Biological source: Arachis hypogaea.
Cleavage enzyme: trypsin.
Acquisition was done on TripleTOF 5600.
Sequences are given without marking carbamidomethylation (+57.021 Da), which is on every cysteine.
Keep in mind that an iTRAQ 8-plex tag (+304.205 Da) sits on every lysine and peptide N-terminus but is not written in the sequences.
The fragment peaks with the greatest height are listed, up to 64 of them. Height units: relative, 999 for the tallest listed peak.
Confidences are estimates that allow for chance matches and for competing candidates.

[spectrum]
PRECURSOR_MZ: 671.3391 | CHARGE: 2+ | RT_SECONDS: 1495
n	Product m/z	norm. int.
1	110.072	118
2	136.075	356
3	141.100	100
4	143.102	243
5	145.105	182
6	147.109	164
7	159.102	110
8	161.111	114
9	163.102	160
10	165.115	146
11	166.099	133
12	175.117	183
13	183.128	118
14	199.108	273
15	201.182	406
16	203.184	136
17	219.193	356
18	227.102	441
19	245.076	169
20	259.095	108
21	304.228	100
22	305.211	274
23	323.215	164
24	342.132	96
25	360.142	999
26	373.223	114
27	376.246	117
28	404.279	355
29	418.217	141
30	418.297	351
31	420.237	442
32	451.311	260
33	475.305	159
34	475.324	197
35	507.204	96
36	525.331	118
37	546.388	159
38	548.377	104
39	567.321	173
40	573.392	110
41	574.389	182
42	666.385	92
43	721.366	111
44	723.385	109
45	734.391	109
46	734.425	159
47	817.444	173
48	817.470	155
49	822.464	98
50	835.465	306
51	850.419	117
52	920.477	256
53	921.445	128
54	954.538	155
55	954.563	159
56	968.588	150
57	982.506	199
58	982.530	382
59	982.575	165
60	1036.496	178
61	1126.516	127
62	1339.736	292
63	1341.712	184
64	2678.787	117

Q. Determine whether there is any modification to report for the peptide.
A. No reportable modification.

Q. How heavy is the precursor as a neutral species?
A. 1340.664 Da, i.e. (m/z − 1.00728) × 2.

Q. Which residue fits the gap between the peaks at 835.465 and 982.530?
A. The observed gap, 147.065, agrees with the residue mass of phenylalanine (F), 147.068.

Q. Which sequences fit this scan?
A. {"IGVCTFPED": "99%"}

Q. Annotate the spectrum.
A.
y3: 360.142
y4: 507.204
b1: 418.297
b2: 475.324
b3: 574.389
b4: 734.425
b5: 835.465
b6: 982.530
y2-H2O: 245.076
y3-H2O: 342.132
b5-H2O: 817.444
a3: 546.388
a6: 954.538
cleaved tag: 305.211

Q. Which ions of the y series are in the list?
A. y3 and y4.

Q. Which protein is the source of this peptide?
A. Pectate lyase superfamily protein domain-containing protein (Ahy_A03g012677, A0A445DU41), residues 465 to 473 (shared; other genes: 1).